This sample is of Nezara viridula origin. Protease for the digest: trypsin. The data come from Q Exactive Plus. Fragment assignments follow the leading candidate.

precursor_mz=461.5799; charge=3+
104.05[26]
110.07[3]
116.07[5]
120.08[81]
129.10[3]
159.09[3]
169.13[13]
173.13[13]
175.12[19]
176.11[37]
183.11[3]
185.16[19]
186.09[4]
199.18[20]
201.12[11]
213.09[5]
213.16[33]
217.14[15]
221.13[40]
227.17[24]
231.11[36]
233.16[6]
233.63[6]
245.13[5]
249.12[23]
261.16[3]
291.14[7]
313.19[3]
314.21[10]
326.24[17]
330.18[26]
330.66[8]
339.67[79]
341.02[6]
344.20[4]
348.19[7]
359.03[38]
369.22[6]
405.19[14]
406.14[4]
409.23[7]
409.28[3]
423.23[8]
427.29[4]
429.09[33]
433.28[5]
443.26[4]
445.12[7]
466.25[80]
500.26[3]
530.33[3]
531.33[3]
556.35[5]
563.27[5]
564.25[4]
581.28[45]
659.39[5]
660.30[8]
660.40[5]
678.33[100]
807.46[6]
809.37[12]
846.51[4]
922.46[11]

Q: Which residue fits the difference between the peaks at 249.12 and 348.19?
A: The gap equals 99.07 and corresponds to valine (V), which has a residue mass of 99.07.

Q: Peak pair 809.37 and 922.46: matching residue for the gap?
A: The interval measures 113.09 and matches leucine or isoleucine (L/I), residue mass 113.08.

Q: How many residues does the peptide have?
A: Number of residues: 12.

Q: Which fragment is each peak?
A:
175.12  y1 +R
409.23  y3 +PH
466.25  y4 +G
233.63  y4++
581.28  y5 +N[Deamidated]
291.14  y5++
678.33  y6 +P
339.67  y6++
809.37  y7 +M
405.19  y7++
922.46  y8 +L
249.12  b2 +FT
348.19  b3 +V
564.25  y5-NH3
231.11  b2-H2O
330.18  b3-H2O
443.26  b4-H2O
556.35  b5-H2O
221.13  a2
173.13  int(TV-CO)
183.11  int(TV-H2O)
185.16  int(VL-CO)
199.18  int(LL-CO)
201.12  int(TV)
213.09  int(PN[Deamidated])
213.16  int(VL)
217.14  int(LM-CO)
227.17  int(LL)
245.13  int(LM)
314.21  int(TVL)
326.24  int(VLL)
427.29  int(TVLL)
104.05  immonium M
110.07  immonium H
120.08  immonium F

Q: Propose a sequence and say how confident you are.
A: {"FTVLLMPN[Deamidated]GPHR": 0.99}

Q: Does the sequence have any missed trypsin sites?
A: The peptide contains none.

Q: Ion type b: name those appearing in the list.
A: b2 and b3.